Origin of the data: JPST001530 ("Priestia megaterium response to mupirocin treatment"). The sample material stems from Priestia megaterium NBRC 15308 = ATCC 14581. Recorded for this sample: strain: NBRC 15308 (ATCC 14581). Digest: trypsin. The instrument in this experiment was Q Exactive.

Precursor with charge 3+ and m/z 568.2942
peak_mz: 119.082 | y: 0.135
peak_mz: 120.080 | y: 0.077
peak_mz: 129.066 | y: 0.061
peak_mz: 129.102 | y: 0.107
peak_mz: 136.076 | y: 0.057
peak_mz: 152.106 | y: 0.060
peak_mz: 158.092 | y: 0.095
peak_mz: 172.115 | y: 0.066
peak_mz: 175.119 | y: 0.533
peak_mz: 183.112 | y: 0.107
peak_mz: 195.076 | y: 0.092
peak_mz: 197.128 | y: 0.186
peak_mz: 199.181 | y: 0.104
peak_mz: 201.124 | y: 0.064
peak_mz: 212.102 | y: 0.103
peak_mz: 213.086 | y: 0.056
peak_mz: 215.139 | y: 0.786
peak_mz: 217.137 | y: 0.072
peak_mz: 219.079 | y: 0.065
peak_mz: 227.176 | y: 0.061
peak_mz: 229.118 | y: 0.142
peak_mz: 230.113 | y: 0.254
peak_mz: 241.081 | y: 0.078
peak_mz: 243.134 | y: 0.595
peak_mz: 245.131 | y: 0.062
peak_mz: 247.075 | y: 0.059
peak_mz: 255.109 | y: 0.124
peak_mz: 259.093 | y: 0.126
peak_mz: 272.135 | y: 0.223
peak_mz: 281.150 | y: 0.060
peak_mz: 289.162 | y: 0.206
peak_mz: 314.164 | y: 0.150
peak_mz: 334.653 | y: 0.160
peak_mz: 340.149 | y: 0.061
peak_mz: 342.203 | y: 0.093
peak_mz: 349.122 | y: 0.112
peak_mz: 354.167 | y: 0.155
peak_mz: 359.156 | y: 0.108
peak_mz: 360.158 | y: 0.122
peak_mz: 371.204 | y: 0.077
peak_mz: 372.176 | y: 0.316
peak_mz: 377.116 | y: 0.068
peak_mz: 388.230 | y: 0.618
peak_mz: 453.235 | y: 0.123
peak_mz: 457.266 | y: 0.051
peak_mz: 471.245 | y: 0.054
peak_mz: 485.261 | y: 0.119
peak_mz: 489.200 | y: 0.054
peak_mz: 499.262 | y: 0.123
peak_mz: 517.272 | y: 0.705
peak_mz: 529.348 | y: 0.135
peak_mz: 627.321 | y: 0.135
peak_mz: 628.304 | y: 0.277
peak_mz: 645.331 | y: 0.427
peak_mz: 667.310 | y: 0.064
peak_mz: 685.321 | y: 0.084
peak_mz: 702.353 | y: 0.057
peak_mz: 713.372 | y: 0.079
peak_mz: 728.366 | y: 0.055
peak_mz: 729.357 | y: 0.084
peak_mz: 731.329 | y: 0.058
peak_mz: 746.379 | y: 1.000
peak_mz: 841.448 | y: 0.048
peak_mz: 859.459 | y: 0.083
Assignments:
175.119 → y1 +R
289.162 → y2 +N
388.230 → y3 +V
517.272 → y4 +E
645.331 → y5 +Q
746.379 → y6 +T
859.459 → y7 +I
243.134 → b2 +LE
372.176 → b3 +E
485.261 → b4 +I
713.372 → b6 +LD
158.092 → y1-NH3
272.135 → y2-NH3
371.204 → y3-NH3
499.262 → y4-H2O
627.321 → y5-H2O
628.304 → y5-NH3
314.164 → y5-H2O++
728.366 → y6-H2O
729.357 → y6-NH3
841.448 → y7-H2O
354.167 → b3-H2O
215.139 → a2
457.266 → a4
199.181 → int(IL-CO)
201.124 → int(LD-CO)
212.102 → int(TQ-H2O)
217.137 → int(MI-CO)
219.079 → int(DM-CO)
227.176 → int(IL)
229.118 → int(LD)
230.113 → int(TQ)
241.081 → int(EE-H2O)
245.131 → int(MI)
247.075 → int(DM)
259.093 → int(EE)
342.203 → int(ILD)
359.156 → int(TQE)
360.158 → int(LDM)
471.245 → int(EILD)
Call: LEEILDMITQEVNR
Conf.: 99%
Other contenders: n/a
Modifications: none; Share of listed intensity explained: 80%; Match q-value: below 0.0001; Neutral mass: 1701.861 Da